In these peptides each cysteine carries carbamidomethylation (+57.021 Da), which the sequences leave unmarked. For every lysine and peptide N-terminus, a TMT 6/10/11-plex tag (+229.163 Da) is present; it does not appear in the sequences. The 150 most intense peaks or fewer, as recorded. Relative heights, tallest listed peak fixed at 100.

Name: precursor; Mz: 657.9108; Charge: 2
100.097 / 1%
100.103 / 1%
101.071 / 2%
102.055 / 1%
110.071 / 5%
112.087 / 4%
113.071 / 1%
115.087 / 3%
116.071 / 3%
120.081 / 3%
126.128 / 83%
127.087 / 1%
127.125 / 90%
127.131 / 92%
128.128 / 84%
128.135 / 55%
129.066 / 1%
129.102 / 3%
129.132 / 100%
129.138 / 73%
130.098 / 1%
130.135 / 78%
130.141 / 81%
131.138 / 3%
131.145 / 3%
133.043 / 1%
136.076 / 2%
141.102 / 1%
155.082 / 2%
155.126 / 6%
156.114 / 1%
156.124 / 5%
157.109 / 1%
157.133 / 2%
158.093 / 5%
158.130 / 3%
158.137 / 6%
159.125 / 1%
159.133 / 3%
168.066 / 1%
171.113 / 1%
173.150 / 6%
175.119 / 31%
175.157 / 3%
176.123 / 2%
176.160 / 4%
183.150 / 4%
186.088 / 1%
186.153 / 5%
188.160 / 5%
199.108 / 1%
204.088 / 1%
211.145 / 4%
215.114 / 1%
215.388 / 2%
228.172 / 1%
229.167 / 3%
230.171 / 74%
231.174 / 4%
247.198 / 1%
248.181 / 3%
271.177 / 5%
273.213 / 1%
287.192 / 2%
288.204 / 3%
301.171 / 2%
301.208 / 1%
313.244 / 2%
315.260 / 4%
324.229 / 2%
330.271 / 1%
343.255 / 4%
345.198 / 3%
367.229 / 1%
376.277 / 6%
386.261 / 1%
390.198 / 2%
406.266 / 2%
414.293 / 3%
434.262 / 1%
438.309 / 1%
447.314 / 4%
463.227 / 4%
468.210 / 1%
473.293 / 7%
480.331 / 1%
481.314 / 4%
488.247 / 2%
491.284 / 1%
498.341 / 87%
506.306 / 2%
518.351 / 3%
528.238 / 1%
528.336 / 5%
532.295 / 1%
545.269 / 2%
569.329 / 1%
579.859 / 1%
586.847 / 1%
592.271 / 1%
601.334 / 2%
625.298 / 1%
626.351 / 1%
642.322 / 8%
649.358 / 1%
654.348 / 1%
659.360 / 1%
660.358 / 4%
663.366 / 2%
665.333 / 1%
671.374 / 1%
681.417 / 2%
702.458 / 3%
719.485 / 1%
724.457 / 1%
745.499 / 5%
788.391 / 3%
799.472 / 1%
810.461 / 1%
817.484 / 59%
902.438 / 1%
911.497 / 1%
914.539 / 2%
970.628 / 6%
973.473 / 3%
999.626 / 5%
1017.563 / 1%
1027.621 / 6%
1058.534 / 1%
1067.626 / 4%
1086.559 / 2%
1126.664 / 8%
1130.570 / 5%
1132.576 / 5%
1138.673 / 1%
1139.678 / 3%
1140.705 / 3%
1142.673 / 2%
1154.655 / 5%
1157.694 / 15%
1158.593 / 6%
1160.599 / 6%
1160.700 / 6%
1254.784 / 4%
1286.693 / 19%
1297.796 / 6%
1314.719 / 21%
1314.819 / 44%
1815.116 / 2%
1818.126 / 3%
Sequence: DKDPILR
Reliability: 0.98
Mods: only the fixed ones; Chemical formula: C53[13C]8H105N13[15N]2O16; Precursor mass error: -0.2 ppm; Intensity explained: 76%; Source protein: 26S proteasome non-ATPase regulatory subunit 1 (PSMD1, Q99460); Location: 573-579; Taxon: Homo sapiens; Precursor neutral mass: 1313.807 Da; Stretches of unproven order: none
Fragment annotation: 112.087 [Imm-R-NH3], 126.128 [reporter ion], 127.125 [reporter ion], 127.131 [reporter ion], 128.128 [reporter ion], 128.135 [reporter ion], 129.132 [reporter ion], 129.138 [reporter ion], 130.135 [reporter ion], 130.141 [reporter ion], 131.138 [reporter ion], 131.145 [reporter ion], 157.109 [y1-H2O], 158.093 [y1-NH3], 175.119 [y1], 176.123 [y1 M+1], 230.171 [tag ion], 231.174 [tag ion M+1], 271.177 [y2-NH3], 288.204 [y2], 324.229 [internal PIL], 345.198 [b1], 480.331 [y4-H2O], 481.314 [y4-NH3], 498.341 [y4], 702.458 [b2], 799.472 [b3-H2O], 817.484 [b3], 914.539 [b4], 970.628 [y6], 999.626 [a5], 1027.621 [b5], 1140.705 [b6], 1314.819 [p]

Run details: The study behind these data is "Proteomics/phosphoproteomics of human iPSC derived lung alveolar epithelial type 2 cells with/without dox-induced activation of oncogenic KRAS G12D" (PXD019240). The sample is from Homo sapiens. Proteolytic enzyme: trypsin. What were the spectra measured on? Q Exactive HF-X. Fragments with a clear isotope pattern were recalculated as singly charged ions.